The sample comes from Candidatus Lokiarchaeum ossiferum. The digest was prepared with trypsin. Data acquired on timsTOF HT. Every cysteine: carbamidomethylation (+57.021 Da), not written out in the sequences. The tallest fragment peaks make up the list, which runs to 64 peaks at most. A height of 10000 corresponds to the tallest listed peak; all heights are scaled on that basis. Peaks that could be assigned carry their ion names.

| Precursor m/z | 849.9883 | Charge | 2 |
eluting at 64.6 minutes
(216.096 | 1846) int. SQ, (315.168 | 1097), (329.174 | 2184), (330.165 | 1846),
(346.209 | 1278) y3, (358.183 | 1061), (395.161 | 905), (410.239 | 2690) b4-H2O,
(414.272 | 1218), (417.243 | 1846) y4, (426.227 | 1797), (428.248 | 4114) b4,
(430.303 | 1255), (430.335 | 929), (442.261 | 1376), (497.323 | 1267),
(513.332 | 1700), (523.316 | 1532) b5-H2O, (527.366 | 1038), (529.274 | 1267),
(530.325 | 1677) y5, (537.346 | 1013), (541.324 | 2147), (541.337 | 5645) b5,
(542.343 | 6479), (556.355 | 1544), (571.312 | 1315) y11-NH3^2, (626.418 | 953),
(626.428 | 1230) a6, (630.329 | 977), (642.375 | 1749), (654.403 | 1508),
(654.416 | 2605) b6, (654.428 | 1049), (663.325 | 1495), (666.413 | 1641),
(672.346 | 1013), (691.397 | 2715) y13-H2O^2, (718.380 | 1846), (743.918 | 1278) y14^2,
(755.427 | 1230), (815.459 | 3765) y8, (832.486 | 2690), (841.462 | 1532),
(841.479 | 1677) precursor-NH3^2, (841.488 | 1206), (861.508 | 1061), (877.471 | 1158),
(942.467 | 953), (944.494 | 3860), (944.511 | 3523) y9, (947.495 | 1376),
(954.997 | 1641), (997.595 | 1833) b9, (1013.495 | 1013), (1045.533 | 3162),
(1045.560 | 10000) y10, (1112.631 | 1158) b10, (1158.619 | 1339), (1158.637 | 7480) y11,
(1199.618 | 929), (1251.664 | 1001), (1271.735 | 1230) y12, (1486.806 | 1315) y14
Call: VISQLLTELDGLAQAK (99%)
Mods: none
Chemical formula: C75H131N19O25
Calculated mass: 1697.9564 Da
Error: +3.4 ppm
Bond coverage: 11 of 15
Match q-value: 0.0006
Order not fixed by the main ion series: V1-I2, S3-Q4, Q14-K16